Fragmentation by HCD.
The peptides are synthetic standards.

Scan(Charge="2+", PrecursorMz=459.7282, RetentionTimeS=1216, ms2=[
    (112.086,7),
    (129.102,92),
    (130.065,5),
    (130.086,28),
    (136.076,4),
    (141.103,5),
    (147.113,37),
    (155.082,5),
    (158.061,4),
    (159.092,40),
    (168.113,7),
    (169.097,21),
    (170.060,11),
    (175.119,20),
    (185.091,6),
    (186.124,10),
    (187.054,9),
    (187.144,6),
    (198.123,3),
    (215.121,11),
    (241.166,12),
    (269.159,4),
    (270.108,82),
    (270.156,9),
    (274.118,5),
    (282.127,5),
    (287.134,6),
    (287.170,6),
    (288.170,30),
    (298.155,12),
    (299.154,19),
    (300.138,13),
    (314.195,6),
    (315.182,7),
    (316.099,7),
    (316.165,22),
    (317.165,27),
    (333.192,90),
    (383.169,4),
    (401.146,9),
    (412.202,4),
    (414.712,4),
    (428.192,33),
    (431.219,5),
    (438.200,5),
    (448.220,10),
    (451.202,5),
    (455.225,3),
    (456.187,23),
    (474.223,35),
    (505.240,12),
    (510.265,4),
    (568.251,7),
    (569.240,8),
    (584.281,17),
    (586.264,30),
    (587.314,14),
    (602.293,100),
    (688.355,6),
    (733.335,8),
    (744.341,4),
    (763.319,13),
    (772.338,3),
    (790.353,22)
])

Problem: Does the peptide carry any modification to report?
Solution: Nope.

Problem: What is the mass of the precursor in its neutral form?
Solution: The calculation (m/z − 1.00728) × 2 returns 917.442 Da.

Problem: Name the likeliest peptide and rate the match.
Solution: KGMPGDWK
Match probability: 99%
Lower-ranked matches: none

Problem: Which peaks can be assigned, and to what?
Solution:
y1-H2O 129.102
y1-NH3 130.086
y1 147.113
internal PG 155.082
imm(W) 159.092
b2-H2O 168.113
b2-NH3 169.097
b2 186.124
internal PGD 270.108
b3-H2O 299.154
b3-NH3 300.138
y2-H2O 315.182
y2-NH3 316.165
b3 317.165
y2 333.192
internal MPGD 401.146
y3 448.220
internal PGDW 456.187
y4 505.240
b6-H2O 568.251
b6-NH3 569.240
y5-H2O 584.281
b6 586.264
y5 602.293
y6 733.335
b7 772.338
y7 790.353

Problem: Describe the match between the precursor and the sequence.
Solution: Error in ppm: -1.2 (calculated m/z 459.7287).

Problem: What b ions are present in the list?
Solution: b2, b3, b6 and b7.